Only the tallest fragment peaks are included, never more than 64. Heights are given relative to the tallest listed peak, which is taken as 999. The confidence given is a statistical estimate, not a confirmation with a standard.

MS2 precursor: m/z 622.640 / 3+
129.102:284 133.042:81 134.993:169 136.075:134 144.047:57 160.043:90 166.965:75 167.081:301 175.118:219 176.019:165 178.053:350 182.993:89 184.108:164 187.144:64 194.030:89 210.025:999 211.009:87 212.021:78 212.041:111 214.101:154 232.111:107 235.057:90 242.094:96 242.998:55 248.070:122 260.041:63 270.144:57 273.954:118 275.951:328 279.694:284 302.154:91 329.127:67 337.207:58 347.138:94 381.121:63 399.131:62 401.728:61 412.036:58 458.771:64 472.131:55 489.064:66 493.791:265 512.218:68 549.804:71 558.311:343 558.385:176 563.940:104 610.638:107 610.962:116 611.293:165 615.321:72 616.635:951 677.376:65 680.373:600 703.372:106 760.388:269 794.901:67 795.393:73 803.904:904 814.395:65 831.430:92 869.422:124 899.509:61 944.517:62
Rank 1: QMSC[Carbamidomethyl]LMEALEDKRVR [99%]
Mods: carbamidomethylation on C4; Observed mass: 1864.898 Da; Order taken from the database: L5-M6, A8-L9, K12-V14
Peak assignments: immonium C(cam) 133.042, y(1) 175.118, a(2) 232.111, b(2)-18 242.094, int SC[Carbamidomethyl] 248.070, y(4)(2+) 279.694, b(3)-18 329.127, y(5)(2+) 337.207, b(3) 347.138, y(6)(2+) 401.728, y(8)(2+) 493.791, y(9)(2+) 558.311, y(4) 558.385, y(10)-17(2+) 615.321, prec-18(3+) 616.635, y(11)(2+) 680.373, y(12)(2+) 760.388, y(13)-18(2+) 794.901, y(13)-17(2+) 795.393, y(13)(2+) 803.904, y(14)(2+) 869.422

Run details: The study's record names Homo sapiens and Mus musculus. Proteolytic enzyme: trypsin. Run on Q Exactive.